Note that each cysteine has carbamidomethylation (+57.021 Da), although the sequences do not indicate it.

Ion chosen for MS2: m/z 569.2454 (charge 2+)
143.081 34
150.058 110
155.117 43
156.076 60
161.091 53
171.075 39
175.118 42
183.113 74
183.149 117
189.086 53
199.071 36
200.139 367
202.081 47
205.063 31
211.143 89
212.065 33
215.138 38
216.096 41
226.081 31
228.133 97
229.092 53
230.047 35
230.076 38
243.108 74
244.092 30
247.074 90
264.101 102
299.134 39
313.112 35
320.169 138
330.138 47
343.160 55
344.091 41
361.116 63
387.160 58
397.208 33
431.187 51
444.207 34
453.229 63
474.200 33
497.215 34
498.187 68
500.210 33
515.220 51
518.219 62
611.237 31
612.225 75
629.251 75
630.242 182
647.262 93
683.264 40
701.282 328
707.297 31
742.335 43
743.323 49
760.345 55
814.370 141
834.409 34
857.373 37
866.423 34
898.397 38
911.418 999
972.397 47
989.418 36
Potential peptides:
1. TSQNSELNNM: confident, 99%
Modifications: none | Precursor mass error: -0.5 ppm | Cleavages seen: 7 of 9 | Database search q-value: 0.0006 | Protein: Keratin, type II cytoskeletal 2 epidermal (KRT2, P35908) | Taxon: Homo sapiens | Precursor neutral mass: 1136.476 Da | Order not shown by the fragments: T1-S2, Q3-N4
What each peak is:
150.06: y1
264.10: y2
647.26: b6
247.07: y2-NH3
629.25: b6-H2O
361.12: y3-NH3
518.22: b5
760.35: b7
161.09: a2
189.09: b2
431.19: b4
743.32: b7-NH3
330.14: internal SQN
742.34: b7-H2O
299.13: b3-H2O
171.08: b2-H2O
444.21: internal NSEL
500.21: b5-H2O
474.20: y4-NH3
707.30: y6

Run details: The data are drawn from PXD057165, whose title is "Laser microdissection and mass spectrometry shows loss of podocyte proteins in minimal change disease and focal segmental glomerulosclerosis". Species of origin: Homo sapiens. Observational proteomic study comparing podocyte proteins in laser-microdissected glomeruli from kidney biopsies of adults with minimal change disease and primary focal segmental glomerulosclerosis against membranous nephropathy (proteinuric control) and time-zero kidney transplant biopsies (nonproteinuric control). Each case was processed and analysed separately by label-free LC-MS/MS. The peptides result from digestion with trypsin. Instrument used: Q Exactive.